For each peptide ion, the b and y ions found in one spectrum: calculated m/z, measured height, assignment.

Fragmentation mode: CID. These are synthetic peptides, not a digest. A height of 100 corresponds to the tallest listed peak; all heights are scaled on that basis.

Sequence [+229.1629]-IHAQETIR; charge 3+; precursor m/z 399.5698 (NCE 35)
175.119 (24) y1+
195.129 (1) y3++
240.660 (59) b2++
276.179 (21) b3++
288.203 (8) y2+
323.680 (6) y5++
340.208 (56) b4++
343.254 (30) b1+
359.198 (19) y6++
389.251 (36) y3+
404.729 (2) b5++
427.728 (7) y7++
455.253 (11) b6++
480.313 (100) b2+
511.795 (11) b7++
518.293 (92) y4+
551.350 (30) b3+
646.352 (28) y5+
679.409 (2) b4+
717.389 (11) y6+

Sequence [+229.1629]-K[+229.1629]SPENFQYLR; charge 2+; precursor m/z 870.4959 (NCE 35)
288.203 (2) y2+
451.266 (9) y3+
507.803 (2) b5++
579.325 (11) y4+
581.337 (11) b6++
587.428 (64) b1+
645.366 (71) b7++
674.460 (24) b2+
726.393 (12) y5+
726.898 (89) b8++
771.513 (2) b3+
783.440 (59) b9++
840.436 (100) y6+
900.555 (46) b4+
969.479 (2) y7+
1014.598 (10) b5+
1066.532 (62) y8+
1153.564 (91) y9+
1161.667 (20) b6+
1289.725 (16) b7+
1452.789 (16) b8+
1565.873 (40) b9+

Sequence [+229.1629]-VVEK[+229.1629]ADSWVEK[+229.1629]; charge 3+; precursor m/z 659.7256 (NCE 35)
329.239 (6) b1+
376.276 (9) y1+
428.307 (3) b2+
457.807 (5) b4++
493.326 (4) b5++
505.318 (12) y2+
550.839 (100) b6++
557.350 (6) b3+
594.355 (7) b7++
604.387 (10) y3+
687.395 (14) b8++
710.914 (9) y8++
736.929 (7) b9++
775.435 (7) y9++
790.466 (5) y4+
801.451 (13) b10++
824.969 (25) y10++
877.498 (49) y5+
914.608 (1) b4+
992.525 (3) y6+
1063.562 (2) y7+
1100.672 (2) b6+

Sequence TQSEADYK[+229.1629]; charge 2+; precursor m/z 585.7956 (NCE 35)
230.114 (64) b2+
317.146 (11) b3+
376.276 (100) y1+
427.727 (24) y5++
446.188 (21) b4+
471.243 (19) y6++
517.225 (23) b5+
535.272 (7) y7++
539.339 (73) y2+
632.252 (31) b6+
654.366 (65) y3+
725.403 (47) y4+
795.316 (15) b7+
854.446 (15) y5+
941.478 (57) y6+

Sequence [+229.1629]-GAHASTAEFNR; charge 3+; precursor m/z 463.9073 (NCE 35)
175.119 (29) y1+
248.147 (100) b3++
283.666 (62) b4++
287.192 (5) b1+
289.162 (5) y2+
318.659 (24) y5++
327.182 (48) b5++
358.229 (24) b2+
369.182 (57) y6++
377.706 (19) b6++
412.698 (19) y7++
436.230 (29) y3+
448.217 (38) y8++
477.746 (14) b8++
495.288 (29) b3+
551.280 (5) b9++
552.265 (10) y10++
565.273 (38) y4+
566.325 (24) b4+
608.301 (48) b10++
636.310 (33) y5+
737.358 (24) y6+
754.405 (10) b6+
824.390 (19) y7+
825.442 (24) b7+

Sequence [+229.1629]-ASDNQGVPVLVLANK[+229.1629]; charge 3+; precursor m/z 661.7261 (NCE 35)
301.207 (1) b1+
337.724 (2) y4++
376.276 (15) y1+
387.258 (1) y5++
443.800 (2) y6++
490.319 (65) y2+
503.266 (2) b3+
541.860 (40) y8++
561.356 (54) y3+
591.395 (1) y9++
617.309 (3) b4+
619.905 (1) y10++
674.440 (21) y4+
745.368 (2) b5+
773.508 (9) y5+
802.389 (10) b6+
886.592 (4) y6+
901.458 (100) b7+
1082.714 (11) y8+
1097.579 (6) b9+
1210.663 (3) b10+
1309.731 (1) b11+

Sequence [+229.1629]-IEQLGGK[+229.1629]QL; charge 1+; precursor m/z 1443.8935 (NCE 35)
472.297 (7) b2+
600.355 (16) b3+
617.418 (5) y3+
674.440 (9) y4+
713.440 (19) b4+
731.461 (25) y5+
770.461 (9) b5+
827.482 (8) b6+
844.545 (31) y6+
972.604 (23) y7+
1101.646 (43) y8+
1184.740 (87) b7+
1312.799 (100) b8+

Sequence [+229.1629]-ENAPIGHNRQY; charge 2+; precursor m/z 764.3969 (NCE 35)
359.213 (25) b1+
466.241 (8) y3+
473.256 (46) b2+
474.759 (12) b7++
492.754 (4) y8++
528.273 (2) y9++
531.780 (12) b8++
544.293 (55) b3+
580.284 (28) y4+
585.294 (3) y10++
609.831 (47) b9++
641.346 (11) b4+
673.860 (71) b10++
717.343 (17) y5+
754.430 (23) b5+
774.364 (27) y6+
811.451 (22) b6+
887.448 (6) y7+
948.510 (18) b7+
984.501 (100) y8+
1055.538 (28) y9+
1062.553 (8) b8+
1169.581 (37) y10+
1218.654 (1) b9+

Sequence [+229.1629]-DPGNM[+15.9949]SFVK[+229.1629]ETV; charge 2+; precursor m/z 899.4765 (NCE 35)
345.197 (100) b1+
705.434 (29) y4+
725.892 (14) b9++
727.382 (29) y11++
790.413 (43) b10++
804.503 (14) y5+
840.937 (29) b11++
1038.603 (14) y7+
1453.756 (86) y11+

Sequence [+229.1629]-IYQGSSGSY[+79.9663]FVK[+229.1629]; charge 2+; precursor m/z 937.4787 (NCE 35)
343.254 (47) b1+
376.276 (100) y1+
475.344 (24) y2+
505.251 (3) y6++
506.318 (44) b2+
548.768 (2) y7++
592.284 (3) y8++
620.794 (5) y9++
622.413 (28) y3+
634.376 (67) b3+
684.824 (7) y10++
691.398 (39) b4+
766.355 (1) y11++
778.430 (49) b5+
865.442 (70) y4+
922.483 (30) b7+
952.474 (17) y5+
1009.515 (75) b8+
1096.528 (40) y7+
1183.560 (21) y8+
1240.581 (63) y9+
1252.545 (15) b9+
1399.613 (14) b10+
1498.682 (75) b11+
1531.703 (58) y11+

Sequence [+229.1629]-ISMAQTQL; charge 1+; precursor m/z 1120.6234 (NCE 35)
343.254 (8) b1+
430.286 (16) b2+
560.304 (2) y5+
561.327 (31) b3+
632.364 (46) b4+
760.422 (87) b5+
778.376 (9) y7+
861.470 (64) b6+
989.529 (100) b7+

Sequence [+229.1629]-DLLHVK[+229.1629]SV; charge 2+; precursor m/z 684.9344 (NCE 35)
331.226 (1) y4++
345.197 (38) b1+
354.716 (3) b4++
399.755 (7) y5++
404.250 (1) b5++
456.297 (6) y6++
458.281 (37) b2+
512.839 (15) y7++
562.376 (63) y3+
571.365 (73) b3+
582.879 (100) b6++
626.395 (85) b7++
661.445 (60) y4+
708.424 (50) b4+
798.503 (65) y5+
807.493 (32) b5+
911.588 (31) y6+
1024.672 (24) y7+

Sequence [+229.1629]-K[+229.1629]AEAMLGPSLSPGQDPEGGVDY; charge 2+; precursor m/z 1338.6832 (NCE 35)
510.219 (1) y5+
587.428 (11) b1+
658.465 (6) b2+
736.315 (56) y7+
772.450 (8) b11++
787.508 (16) b3+
820.976 (2) b12++
849.487 (2) b13++
851.342 (7) y8+
858.545 (20) b4+
913.516 (6) b14++
971.029 (36) b15++
979.400 (2) y9+
989.585 (41) b5+
1019.556 (3) b16++
1036.422 (3) y10+
1084.077 (11) b17++
1102.669 (67) b6+
1112.588 (6) b18++
1133.475 (79) y11+
1141.099 (9) b19++
1159.691 (52) b7+
1190.633 (17) b20++
1220.507 (32) y12+
1248.146 (53) b21++
1256.744 (3) b8+
1343.776 (7) b9+
1456.860 (44) b10+
1517.675 (11) y15+
1543.892 (100) b11+
1574.697 (18) y16+
1687.781 (4) y17+
1697.966 (4) b13+
1826.025 (14) b14+
1889.859 (1) y19+
1941.052 (52) b15+

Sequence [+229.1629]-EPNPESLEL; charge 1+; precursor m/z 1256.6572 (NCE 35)
359.213 (5) b1+
456.266 (2) b2+
570.308 (27) b3+
667.361 (3) b4+
687.356 (21) y6+
796.404 (39) b5+
883.436 (33) b6+
898.452 (48) y8+
996.520 (54) b7+
1125.562 (100) b8+